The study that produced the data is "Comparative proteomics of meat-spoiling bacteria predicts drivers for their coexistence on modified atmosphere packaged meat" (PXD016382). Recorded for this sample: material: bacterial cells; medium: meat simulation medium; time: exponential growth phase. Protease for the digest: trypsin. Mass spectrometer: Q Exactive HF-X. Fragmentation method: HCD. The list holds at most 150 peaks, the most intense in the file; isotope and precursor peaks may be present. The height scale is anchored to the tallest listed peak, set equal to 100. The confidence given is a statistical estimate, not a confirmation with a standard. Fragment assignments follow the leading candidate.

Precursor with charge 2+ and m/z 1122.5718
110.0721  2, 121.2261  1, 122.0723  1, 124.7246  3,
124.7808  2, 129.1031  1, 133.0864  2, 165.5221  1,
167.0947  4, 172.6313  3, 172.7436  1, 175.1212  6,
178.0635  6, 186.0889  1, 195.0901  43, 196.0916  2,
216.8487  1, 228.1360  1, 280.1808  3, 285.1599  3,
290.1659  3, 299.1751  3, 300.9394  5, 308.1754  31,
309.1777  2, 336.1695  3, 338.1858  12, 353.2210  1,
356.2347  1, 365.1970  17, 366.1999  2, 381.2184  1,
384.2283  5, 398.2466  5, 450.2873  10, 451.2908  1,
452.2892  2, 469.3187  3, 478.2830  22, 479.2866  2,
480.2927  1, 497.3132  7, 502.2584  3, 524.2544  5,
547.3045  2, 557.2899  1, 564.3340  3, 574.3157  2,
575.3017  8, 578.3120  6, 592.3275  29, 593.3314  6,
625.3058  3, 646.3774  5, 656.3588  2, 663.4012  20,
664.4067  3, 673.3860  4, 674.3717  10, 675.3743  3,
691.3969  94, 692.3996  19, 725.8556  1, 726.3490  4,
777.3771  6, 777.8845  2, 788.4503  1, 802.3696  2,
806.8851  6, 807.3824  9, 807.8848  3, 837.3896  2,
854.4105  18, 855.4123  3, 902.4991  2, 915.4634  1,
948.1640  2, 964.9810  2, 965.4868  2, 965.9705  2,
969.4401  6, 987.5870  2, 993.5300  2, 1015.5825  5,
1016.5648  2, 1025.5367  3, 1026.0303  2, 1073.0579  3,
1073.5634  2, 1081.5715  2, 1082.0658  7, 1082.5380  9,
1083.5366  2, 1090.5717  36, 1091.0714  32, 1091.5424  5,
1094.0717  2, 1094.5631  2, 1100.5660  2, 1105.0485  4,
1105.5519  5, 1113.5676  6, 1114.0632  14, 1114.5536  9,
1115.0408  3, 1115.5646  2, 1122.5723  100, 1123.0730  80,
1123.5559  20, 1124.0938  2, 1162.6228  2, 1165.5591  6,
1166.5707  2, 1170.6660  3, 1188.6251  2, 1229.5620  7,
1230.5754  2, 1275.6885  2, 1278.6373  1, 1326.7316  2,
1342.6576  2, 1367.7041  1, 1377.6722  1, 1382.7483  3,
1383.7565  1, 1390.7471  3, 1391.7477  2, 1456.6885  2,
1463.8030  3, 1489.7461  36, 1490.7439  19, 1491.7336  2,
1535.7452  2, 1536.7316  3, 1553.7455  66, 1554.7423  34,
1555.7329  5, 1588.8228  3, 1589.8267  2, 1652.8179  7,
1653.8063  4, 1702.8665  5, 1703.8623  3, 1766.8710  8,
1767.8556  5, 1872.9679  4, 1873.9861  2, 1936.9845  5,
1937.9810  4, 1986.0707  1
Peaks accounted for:
y1 +R	175.12
y2 +Y	338.19
y4 +GE	524.25
y5 +T	625.31
y6 +T	726.35
y7 +Q	854.41
y8 +D	969.44
y10 +M(ox)L	1229.56
y11 +I	1342.66
y12 +N	1456.69
y13 +P	1553.75
y13^2	777.38
y14 +V	1652.82
y15 +N	1766.87
y17 +GL	1936.98
y18^2 +I	1025.54
b2 +GH	195.09
b3 +I	308.18
b4 +G	365.20
b5 +L	478.28
b6 +N	592.33
b7 +V	691.40
b8 +P	788.45
b9 +N	902.50
b10 +I	1015.58
b11 +M(ox)	1162.62
y7-NH3	837.39
y10-CH4SO	1165.56
y13-CH4SO	1489.75
y13-H2O	1535.75
y13-NH3	1536.73
y14-CH4SO	1588.82
y17-CH4SO	1872.97
y18-CH4SO^2	993.53
b3-H2O	290.17
b6-H2O	574.32
b6-NH3	575.30
b7-H2O	673.39
b7-NH3	674.37
b13-CH4SO	1326.73
b16-H2O	1702.87
a2	167.09
a3	280.18
a5	450.29
a6	564.33
a7	663.40
a10	987.59
parent-CH4SO^2	1090.57
parent-H2O^2	1113.57
parent-NH3^2	1114.06
parent^2	1122.57
internal-LN	228.14
internal-GLN	285.16
internal-GLNV	384.23
internal-IGLN	398.25
immonium H	110.07
b2+i	196.09
b3+i	309.18
b4+i	366.20
a5+i	451.29
b5+i	479.29
b5+2i	480.29
b6+i	593.33
a7+i	664.41
b7-NH3+i	675.37
b7+i	692.40
y13^2+i	777.88
y7+i	855.41
y18^2+i	1026.03
parent-CH4SO^2+i	1091.07
parent^2+i	1123.07
y10-CH4SO+i	1166.57
y10+i	1230.58
y13-CH4SO+i	1490.74
y13+i	1554.74
y13+2i	1555.73
y14-CH4SO+i	1589.83
b16-H2O+i	1703.86
y17-CH4SO+i	1873.99
y17+i	1937.98
Putative IDs:
1. GHIGLNVPNIM(ox)LDQTTGEYR	firm
Calculated monoisotopic mass: 2243.1005 Da
Precursor mass error: +12.7 ppm
Explained intensity: 81%
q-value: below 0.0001
Protein: Large ribosomal subunit protein bL32 (rpmF, A0AB35FXS0)
Location: 18-37
Protein's organism: Leuconostoc gelidum
Observed mass: 2243.129 Da
Residues whose order the peaks leave open: G1-H2, G17-E18